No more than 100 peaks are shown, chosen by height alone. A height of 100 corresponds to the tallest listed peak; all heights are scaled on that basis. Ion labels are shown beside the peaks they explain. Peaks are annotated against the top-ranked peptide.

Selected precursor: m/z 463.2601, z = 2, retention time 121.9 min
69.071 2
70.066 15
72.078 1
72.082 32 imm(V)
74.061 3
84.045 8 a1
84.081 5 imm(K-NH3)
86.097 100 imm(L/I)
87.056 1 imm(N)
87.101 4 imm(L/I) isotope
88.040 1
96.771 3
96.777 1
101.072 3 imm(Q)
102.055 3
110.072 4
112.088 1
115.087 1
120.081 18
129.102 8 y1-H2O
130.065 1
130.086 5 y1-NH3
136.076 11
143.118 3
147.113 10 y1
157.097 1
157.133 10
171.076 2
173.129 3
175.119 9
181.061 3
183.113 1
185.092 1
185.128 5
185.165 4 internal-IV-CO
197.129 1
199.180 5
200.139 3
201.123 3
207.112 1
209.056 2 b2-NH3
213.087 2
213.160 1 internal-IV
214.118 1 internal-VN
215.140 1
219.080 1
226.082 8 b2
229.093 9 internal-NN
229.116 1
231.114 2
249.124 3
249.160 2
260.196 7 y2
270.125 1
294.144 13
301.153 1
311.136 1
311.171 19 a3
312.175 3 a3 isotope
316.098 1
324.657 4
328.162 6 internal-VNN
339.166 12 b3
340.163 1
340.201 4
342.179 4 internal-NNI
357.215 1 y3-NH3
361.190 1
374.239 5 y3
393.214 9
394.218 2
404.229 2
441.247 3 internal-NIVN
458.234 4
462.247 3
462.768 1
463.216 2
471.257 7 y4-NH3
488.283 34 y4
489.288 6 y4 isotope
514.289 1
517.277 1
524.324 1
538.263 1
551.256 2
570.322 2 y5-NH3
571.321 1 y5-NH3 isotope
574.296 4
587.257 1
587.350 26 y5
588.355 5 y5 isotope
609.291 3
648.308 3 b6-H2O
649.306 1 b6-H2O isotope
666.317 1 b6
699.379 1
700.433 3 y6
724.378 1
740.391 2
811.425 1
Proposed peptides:
1. (pyro)-QNIVNNIK (firm)
Modified residues: cyclisation to pyroglutamate on the N-terminus | Formula: C40H68N12O13 | Error: +3.0 ppm | Share of listed intensity explained: 64% | Bonds covered: 6 of 7 | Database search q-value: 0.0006 | Measured neutral mass: 924.506 Da | Residues the ladder does not order: Q1-N2

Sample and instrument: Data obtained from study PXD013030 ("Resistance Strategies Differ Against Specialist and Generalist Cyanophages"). The sample: organism: Synechococcus; treatment: cyanophage infection. The sample was digested using trypsin. Mass spectrometer: Q Exactive. Fragmentation method: HCD.